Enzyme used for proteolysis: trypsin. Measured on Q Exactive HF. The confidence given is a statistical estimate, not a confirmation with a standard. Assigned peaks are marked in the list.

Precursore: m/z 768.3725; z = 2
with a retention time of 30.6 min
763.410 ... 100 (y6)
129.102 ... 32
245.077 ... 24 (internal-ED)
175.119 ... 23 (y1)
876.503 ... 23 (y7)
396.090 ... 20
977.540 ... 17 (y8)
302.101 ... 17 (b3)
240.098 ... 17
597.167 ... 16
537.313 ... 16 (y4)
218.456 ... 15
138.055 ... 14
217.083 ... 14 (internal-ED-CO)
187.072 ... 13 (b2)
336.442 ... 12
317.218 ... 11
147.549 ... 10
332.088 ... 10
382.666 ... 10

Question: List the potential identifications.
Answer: GEDEQTIPEKYAR
Chance of being right: 99%

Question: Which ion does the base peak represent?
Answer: m/z 763.410 = y6; the last 6 residues (PEKYAR), charge 1+.

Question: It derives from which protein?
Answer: Tripeptidyl-peptidase sed2 (sed2, Q70J59, Aspergillus fumigatus), residues 357 to 369; number of other genes with the same peptide: 5.

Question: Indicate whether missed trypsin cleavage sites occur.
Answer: Missed cleavages: 1; C-terminal to K10.

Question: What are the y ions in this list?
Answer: y1, y4, y6, y7 and y8.